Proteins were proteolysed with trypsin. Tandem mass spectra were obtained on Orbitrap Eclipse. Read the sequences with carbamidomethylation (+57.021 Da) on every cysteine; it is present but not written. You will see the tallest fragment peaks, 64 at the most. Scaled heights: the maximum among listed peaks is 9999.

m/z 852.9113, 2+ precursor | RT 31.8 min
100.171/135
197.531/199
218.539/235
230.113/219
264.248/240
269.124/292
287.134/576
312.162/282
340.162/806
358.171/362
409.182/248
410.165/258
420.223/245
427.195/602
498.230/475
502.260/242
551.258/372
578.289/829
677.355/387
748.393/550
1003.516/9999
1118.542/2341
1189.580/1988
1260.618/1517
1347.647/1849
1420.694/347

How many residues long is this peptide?
It contains 20 residues.

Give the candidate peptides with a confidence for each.
GTAGASAADPSAAVSAGTSR, confident

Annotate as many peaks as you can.
b3 at 230.113 | b4-18 at 269.124 | b4 at 287.134 | b5-18 at 340.162 | b5 at 358.171 | y4 at 420.223 | b6-18 at 427.195 | b7-18 at 498.230 | y11(2+) at 502.260 | y12-17(2+) at 551.258 | y6 at 578.289 | y7 at 677.355 | y8 at 748.393 | y11 at 1003.516 | y12 at 1118.542 | y13 at 1189.580 | y14 at 1260.618 | y15 at 1347.647

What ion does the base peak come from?
Ion: y11. m/z: 1003.516. Corresponds to the last 11 residues (PSAAVSAGTSR), charge 1+.

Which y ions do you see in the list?
y4, y6, y7, y8, y11, y12, y13, y14 and y15.

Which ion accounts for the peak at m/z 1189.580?
At m/z 1189.580 the ion is y13, which denotes the last 13 residues (ADPSAAVSAGTSR), charge 1+.